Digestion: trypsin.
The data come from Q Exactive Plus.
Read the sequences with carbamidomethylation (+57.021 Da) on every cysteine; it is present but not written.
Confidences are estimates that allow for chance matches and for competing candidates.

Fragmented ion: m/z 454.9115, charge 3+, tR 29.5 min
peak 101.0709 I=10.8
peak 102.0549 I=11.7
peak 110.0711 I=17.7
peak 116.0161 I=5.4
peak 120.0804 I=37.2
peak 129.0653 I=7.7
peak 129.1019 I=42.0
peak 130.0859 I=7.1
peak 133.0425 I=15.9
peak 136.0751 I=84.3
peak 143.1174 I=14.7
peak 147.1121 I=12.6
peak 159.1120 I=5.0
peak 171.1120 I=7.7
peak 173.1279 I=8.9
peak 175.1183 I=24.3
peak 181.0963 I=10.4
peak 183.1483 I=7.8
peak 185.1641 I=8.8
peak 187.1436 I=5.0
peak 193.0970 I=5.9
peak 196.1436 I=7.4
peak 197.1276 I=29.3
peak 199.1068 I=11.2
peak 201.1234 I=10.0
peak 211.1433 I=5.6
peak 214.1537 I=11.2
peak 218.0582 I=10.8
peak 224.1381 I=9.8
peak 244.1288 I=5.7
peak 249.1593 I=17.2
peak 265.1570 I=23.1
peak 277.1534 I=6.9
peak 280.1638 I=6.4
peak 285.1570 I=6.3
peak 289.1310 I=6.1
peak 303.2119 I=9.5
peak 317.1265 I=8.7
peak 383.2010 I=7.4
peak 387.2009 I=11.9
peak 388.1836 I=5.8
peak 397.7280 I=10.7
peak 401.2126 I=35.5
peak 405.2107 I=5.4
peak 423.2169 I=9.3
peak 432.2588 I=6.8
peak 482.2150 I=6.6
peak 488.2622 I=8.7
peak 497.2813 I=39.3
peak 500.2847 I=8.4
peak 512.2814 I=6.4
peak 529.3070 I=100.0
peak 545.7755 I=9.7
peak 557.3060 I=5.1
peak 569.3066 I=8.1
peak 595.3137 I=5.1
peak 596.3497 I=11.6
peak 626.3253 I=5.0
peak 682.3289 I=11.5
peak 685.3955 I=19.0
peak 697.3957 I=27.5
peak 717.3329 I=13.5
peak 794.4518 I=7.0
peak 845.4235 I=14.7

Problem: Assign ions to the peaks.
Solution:
| m/z | ion |
|---|---|
| 529.3070 | y4 |
| 136.0751 | imm. Y |
| 129.1019 | y1-H2O |
| 265.1570 | y4^2 |
| 685.3955 | y6 |
| 133.0425 | imm. C(cam) |
| 845.4235 | y7 |
| 717.3329 | b6-H2O |
| 147.1121 | y1 |
| 387.2009 | b3-H2O |
| 102.0549 | imm. E |
| 214.1537 | a2 |
| 101.0709 | a1 |
| 224.1381 | b2-H2O |
| 303.2119 | y2 |
| 423.2169 | y7^2 |
| 317.1265 | internal-CGV |
| 500.2847 | b4-H2O |
| 383.2010 | internal-PER |
| 130.0859 | y1-NH3 |
| 432.2588 | y3 |
| 512.2814 | y4-NH3 |
| 388.1836 | b3-NH3 |
| 405.2107 | b3 |

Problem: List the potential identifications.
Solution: QLYLCGVPERK (prob. 99%)